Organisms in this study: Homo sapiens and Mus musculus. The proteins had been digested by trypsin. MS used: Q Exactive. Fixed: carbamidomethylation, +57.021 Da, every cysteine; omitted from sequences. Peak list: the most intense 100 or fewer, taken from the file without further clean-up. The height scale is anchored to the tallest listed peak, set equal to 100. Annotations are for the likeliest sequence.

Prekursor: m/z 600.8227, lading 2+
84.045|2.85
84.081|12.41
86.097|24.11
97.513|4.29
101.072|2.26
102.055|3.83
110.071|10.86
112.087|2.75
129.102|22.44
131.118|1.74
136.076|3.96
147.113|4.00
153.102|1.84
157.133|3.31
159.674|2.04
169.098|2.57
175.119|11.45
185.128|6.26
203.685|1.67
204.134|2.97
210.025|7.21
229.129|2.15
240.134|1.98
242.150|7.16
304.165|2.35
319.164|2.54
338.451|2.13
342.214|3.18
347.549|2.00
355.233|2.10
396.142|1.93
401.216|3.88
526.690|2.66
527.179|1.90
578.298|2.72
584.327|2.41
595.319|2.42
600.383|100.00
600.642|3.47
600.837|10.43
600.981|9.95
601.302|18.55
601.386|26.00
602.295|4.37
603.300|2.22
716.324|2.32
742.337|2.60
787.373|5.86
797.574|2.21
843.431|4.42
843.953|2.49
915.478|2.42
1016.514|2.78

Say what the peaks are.
147.113 y1, 204.134 y2, 319.164 y3, 787.373 y7, 915.478 y8, 1016.514 y9, 185.128 b2, 129.102 y1-H2O, 157.133 a2, 84.081 imm K-NH3, 86.097 imm L/I

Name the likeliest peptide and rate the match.
IATKANPWDGK, confident

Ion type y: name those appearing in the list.
y1, y2, y3, y7, y8 and y9.

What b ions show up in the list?
b2.

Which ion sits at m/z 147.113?
The peak at m/z 147.113 belongs to y1, i.e. the last residue (K), charge 1+.

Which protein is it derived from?
Aflatoxin B1 aldehyde reductase member 2 (AKR7A2, O43488, Homo sapiens), residues 102 to 112.